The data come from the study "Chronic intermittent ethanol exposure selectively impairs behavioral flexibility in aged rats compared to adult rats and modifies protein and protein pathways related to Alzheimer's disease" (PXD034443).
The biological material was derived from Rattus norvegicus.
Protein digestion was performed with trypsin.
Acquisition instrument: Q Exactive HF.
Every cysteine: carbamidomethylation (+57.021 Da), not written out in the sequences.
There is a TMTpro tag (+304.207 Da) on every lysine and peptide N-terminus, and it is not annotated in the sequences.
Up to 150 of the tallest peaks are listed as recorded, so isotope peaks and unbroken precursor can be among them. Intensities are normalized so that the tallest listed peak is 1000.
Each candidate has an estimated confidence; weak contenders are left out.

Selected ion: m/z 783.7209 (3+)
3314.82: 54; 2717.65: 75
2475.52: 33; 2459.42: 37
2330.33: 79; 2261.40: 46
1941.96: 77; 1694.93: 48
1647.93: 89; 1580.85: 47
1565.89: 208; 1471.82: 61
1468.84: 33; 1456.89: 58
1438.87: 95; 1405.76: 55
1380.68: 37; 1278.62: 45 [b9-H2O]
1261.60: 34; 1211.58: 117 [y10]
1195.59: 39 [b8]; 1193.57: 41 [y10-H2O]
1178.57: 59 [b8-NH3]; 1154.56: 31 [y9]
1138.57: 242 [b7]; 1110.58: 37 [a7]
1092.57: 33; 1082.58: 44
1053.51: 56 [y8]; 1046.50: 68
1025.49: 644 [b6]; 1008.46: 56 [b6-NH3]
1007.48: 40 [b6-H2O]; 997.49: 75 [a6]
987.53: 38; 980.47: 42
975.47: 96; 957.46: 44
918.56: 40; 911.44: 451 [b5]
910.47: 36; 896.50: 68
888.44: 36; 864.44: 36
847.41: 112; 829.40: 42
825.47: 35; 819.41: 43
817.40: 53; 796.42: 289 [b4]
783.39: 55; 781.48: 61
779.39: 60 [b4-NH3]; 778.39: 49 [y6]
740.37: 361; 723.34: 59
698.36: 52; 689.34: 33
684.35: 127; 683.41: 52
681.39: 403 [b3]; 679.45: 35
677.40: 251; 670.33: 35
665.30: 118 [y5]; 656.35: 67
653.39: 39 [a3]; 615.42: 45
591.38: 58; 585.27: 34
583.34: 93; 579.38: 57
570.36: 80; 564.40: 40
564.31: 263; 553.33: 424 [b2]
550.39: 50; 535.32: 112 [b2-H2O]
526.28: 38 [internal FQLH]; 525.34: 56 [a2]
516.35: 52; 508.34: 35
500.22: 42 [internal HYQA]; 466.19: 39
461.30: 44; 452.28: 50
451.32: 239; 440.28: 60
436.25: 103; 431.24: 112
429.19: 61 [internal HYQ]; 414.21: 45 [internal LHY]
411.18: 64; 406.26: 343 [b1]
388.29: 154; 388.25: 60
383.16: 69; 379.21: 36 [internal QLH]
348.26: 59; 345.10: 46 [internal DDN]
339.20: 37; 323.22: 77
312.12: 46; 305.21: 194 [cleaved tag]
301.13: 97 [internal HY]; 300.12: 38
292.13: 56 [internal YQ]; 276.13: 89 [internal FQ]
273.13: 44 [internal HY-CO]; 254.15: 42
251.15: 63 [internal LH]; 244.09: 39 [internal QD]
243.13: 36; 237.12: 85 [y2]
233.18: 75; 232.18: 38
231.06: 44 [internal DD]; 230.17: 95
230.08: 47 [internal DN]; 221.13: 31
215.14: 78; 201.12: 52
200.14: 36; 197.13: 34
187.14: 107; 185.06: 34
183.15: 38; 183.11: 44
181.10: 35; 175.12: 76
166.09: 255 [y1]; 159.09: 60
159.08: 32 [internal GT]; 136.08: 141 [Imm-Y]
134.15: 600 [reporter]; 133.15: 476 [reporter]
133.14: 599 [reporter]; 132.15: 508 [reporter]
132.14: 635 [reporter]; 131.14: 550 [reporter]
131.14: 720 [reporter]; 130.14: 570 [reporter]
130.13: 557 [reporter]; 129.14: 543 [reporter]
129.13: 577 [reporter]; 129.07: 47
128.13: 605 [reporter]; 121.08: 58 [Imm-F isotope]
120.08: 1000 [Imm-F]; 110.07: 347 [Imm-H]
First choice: TFQDDNLGTFQLHYQAF [99%]
Modifications: only the fixed ones
Formula: C102[13C]7H154N24[15N]2O32
Monoisotopic mass: 2348.1398 Da
Precursor mass error: +0.5 ppm
Share of listed intensity explained: 69%
Taxon: Rattus norvegicus
Neutral mass: 2348.141 Da
Cleavage: one end was not made by the enzyme